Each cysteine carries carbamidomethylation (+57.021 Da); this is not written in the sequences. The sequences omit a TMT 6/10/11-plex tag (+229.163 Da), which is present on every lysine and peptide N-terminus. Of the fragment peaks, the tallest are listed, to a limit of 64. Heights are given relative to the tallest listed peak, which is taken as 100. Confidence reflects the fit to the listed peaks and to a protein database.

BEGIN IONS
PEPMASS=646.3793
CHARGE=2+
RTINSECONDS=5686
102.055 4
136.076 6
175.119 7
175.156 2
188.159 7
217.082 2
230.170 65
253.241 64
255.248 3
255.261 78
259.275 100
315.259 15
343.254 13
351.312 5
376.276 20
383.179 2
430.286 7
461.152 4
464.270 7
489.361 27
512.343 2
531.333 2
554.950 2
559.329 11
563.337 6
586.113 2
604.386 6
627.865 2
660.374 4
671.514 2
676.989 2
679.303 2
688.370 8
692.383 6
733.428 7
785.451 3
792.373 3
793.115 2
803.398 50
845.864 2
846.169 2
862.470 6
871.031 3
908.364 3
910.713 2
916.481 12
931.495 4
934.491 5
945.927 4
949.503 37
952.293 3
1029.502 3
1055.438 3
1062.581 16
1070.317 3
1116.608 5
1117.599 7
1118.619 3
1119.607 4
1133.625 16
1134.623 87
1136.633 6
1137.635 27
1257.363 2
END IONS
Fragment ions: 376.276 y1 | 489.361 y2 | 604.386 y3 | 733.428 y4 | 862.470 y5 | 949.503 y6 | 343.254 b1 | 430.286 b2 | 559.329 b3 | 688.370 b4 | 803.398 b5 | 916.481 b6 | 931.495 y6-H2O | 315.259 a1 | 531.333 a3 | 660.374 a4 | 461.152 SEED internal | 102.055 immonium E | 230.170 cleaved tag
Assignment: ISEEDIK
ID confidence: good
Alternative assignments: LSEEDLK, speculative
The I/L forms fit the peaks equally well.
Calculated monoisotopic mass: 1290.7437 Da
Mass error: +0.3 ppm
Order not shown by the fragments: none

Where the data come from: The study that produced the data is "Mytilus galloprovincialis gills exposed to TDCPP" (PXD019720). The material is from Mytilus galloprovincialis. Experimental condition: run type: fraction series; material: gills; mixed conditions: control, solvent control (acetone) and TDCPP 10 µg/L at 7 and 28 days; extract: high pH reversed-phase peptide fraction; fraction: fraction 1. Enzymatic digestion was performed using trypsin. The data come from LTQ Orbitrap Elite.